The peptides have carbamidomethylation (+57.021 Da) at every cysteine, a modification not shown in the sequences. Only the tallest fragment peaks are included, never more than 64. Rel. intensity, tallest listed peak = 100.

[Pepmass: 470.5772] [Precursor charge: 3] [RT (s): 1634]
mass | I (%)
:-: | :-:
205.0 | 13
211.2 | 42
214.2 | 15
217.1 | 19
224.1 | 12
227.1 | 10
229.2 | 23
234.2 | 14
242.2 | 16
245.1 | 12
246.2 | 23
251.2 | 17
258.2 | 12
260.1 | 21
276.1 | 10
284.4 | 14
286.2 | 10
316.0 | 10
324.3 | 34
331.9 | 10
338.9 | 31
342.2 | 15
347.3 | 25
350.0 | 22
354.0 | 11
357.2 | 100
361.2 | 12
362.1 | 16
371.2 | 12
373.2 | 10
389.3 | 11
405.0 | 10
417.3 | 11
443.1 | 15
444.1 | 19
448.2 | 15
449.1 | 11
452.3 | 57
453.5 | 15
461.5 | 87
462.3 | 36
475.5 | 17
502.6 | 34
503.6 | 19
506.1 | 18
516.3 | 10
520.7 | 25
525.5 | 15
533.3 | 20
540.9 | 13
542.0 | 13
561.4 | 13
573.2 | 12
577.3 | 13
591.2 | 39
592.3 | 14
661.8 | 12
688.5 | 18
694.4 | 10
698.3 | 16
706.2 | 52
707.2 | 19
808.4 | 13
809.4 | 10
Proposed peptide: LKEYGLDEDTVK
Match confidence: 99%
Molecular formula: C62H100N14O23
Monoisotopic mass: 1408.7086 Da
Mass error: +0.8 ppm
Cleavages seen: 5 of 11
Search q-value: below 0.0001
Source protein: Swarming motility protein SwrC (swrC, O31501)
Location: 192-203
Order not shown by the fragments: L1-K2, Y4-L6, D7-D9, V11-K12
Interpreted peaks:
706.2,y6
591.2,y5 or b5
347.3,y3
246.2,y2
707.2,y6 M+1
242.2,b2
214.2,a2
573.2,b5-H2O or y5-H2O
371.2,b3
224.1,b2-H2O

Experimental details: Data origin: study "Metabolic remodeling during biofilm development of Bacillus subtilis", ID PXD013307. The biological material was derived from Bacillus subtilis subsp. subtilis NCIB 3610 = ATCC 6051 = DSM 10. The sample: strain: NCIB 3610; material: pellicle biofilm cells; time: 28 h. The protease used was trypsin. Precursor fragmentation: HCD. Fragment tolerance: 0.5 m/z.